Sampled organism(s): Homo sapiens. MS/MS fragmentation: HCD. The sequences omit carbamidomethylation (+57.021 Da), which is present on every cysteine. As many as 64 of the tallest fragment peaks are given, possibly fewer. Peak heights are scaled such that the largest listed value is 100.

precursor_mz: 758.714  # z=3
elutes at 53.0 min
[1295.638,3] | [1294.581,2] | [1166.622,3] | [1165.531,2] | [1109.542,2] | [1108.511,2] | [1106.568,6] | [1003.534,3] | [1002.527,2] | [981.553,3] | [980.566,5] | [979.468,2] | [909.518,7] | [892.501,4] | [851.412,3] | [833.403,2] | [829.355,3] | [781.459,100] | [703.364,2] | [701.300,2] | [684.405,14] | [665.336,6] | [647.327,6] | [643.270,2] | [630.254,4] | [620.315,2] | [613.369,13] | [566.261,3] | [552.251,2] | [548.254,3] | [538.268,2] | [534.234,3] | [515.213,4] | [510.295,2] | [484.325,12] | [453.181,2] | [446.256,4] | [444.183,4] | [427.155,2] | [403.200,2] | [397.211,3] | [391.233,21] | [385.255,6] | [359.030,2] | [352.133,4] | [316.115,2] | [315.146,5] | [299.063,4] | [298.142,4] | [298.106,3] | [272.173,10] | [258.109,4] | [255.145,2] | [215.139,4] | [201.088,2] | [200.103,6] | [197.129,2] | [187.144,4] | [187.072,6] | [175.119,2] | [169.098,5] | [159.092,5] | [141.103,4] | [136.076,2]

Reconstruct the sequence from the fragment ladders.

The precursor's neutral mass is 2273.120 Da, given m/z 758.714 and charge 3+.

Reading the y ions from the C-terminus, with water plus a proton (19.018) as the start:
y1 175.119: +156.101 = R
y2 272.173: +97.054 = P
y3 385.255: +113.082 = L/I
y4 484.325: +99.070 = V
y5 613.369: +129.044 = E
y6 684.405: +71.036 = A
y7 781.459: +97.054 = P
y8 909.518: +128.059 = Q
y9 980.566: +71.048 = A
y11 1166.622: +186.056 = a gap, perhaps A + D, or E + G
From the final y ion to the whole peptide (MH+): 1107.51 = an unassigned stretch

b series from the N-terminal end, starting value H+ (1.007):
b2 215.139: +214.132 = a gap, perhaps L/I + T
b4 403.200: +188.061 = a gap, perhaps G + M, or S + T
b5 566.261: +163.061 = Y
b6 665.336: +99.075 = V
b7 851.412: +186.076 = W
b8 979.468: +128.056 = Q
b9 1108.511: +129.043 = E
b10 1165.531: +57.020 = G
b11 1294.581: +129.050 = E

Putting the steps together: (214.132 Da)(188.061 Da)YVWQEGEAQPAEVLPR. This is not a full sequence. Each L may be isoleucine.

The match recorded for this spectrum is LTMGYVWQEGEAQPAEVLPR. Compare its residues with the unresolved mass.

The gap of 214.132 is LT, calculated 214.132.
The gap of 188.061 is MG, calculated 188.062.
Whole peptide: calculated 2273.115 Da, measured 2273.120.

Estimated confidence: 0.99
Interpreted peaks:
ion	m/z
y7	781.459
y7++	391.233
y6	684.405
y5	613.369
y4	484.325
y2	272.173
y8	909.518
internal EG	187.072
internal AQ	200.103
b6-H2O	647.327
y3	385.255
b6	665.336
internal WQ	315.146
internal PA	169.098
y9	980.566
immonium W	159.092
y8-H2O++	446.256
internal QE	258.109
internal PAE	298.142
internal PA-CO	141.103
y8-NH3	892.501
a2	187.144
b2	215.139
internal MGY	352.133
y11	1166.622
internal PAEV	397.211
b5	566.261
b7	851.412
internal EGE-H2O	298.106
b5-H2O	548.254
b9	1108.511
immonium Y	136.076
y2-NH3	255.145
b8	979.468
internal TMGY	453.181
y1	175.119
b4	403.200
a5	538.268
b11	1294.581
y13-H2O++	703.364
b2-H2O	197.129
b7-H2O	833.403
internal EA	201.088
b10	1165.531
internal PAEVL	510.295
internal EGE	316.115